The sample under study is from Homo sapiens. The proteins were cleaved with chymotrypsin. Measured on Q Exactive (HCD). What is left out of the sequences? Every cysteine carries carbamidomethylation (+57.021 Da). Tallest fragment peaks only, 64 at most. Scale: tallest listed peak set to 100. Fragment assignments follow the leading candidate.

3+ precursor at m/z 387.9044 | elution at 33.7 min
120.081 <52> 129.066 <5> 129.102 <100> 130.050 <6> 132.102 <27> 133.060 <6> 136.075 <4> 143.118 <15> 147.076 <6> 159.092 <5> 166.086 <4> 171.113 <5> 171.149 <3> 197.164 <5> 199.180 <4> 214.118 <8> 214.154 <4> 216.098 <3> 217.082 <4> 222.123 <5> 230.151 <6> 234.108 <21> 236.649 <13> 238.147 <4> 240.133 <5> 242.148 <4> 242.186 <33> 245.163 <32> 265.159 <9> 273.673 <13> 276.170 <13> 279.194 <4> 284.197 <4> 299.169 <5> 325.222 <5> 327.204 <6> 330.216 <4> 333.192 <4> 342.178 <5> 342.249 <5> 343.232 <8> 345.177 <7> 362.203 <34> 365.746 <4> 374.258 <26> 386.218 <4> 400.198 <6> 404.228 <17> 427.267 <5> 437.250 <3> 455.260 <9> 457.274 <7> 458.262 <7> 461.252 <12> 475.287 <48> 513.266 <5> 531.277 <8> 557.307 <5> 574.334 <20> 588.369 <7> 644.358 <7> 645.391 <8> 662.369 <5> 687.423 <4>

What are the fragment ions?
- 133.06: y1 +N
- 234.11: y2 +T
- 362.20: y3 +K
- 475.29: y4 +I
- 238.15: y4++
- 588.37: y5 +I
- 645.39: y6 +G
- 276.17: b2 +FK
- 404.23: b3 +Q
- 574.33: b5 +IG
- 687.42: b6 +I
- 216.10: y2-H2O
- 217.08: y2-NH3
- 345.18: y3-NH3
- 457.27: y4-H2O
- 458.26: y4-NH3
- 386.22: b3-H2O
- 557.31: b5-NH3
- 284.20: internal IGI
- 299.17: internal QIG
- 325.22: internal IKT-H2O
- 343.23: internal IKT
- 427.27: internal KQIG
- 120.08: imm. F

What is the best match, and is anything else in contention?
* FKQIGIIKTN (prob. 0.99)

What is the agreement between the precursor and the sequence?
We calculate m/z 387.9045, so the error is -0.3 ppm.

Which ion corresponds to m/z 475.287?
The ion y4 accounts for m/z 475.287: the last 4 residues (IKTN), charge 1+.

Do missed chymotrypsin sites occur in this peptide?
1 found, after F1.

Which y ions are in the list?
y1, y2, y3, y4, y5 and y6.